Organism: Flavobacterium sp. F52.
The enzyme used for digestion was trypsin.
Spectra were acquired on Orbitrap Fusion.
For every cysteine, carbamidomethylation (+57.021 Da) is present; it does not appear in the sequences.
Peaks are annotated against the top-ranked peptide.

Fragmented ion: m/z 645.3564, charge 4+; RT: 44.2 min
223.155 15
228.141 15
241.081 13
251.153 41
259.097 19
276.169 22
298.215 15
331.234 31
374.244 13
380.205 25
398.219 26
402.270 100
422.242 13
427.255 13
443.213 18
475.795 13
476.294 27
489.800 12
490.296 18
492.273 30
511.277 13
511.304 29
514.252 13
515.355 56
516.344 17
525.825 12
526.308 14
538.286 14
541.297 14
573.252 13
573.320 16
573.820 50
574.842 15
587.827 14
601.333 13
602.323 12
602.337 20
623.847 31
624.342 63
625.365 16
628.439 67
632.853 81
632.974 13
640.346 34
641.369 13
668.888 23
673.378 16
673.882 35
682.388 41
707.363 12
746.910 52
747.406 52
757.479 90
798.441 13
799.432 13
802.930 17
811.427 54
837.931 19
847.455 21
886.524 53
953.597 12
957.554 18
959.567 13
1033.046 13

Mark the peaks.
331.23: y3, 402.27: y4, 515.36: y5, 628.44: y6, 757.48: y7, 886.52: y8, 957.55: y9, 251.15: b2, 398.22: b3, 511.30: b4, 640.35: b5, 489.80: b8^2, 632.85: b11^2, 422.24: b11^3, 682.39: b12^2, 746.91: b13^2, 811.43: b14^2, 541.30: b14^3, 380.21: b3-H2O, 573.32: b10-H2O^2, 573.82: b10-NH3^2, 623.85: b11-H2O^2, 624.34: b11-NH3^2, 673.38: b12-H2O^2, 673.88: b12-NH3^2, 802.93: b14-NH3^2, 837.93: b15-H2O^2, 223.16: a2, 298.22: internal-IIA, 374.24: internal-IFI, 427.26: internal-EIIA, 443.21: internal-AEEI, 747.41: b13^2+i

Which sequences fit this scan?
HIFIEKPIANTVEEAEEIIALAK 0.99

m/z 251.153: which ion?
The ion b2 accounts for m/z 251.153: the first 2 residues (HI), charge 1+.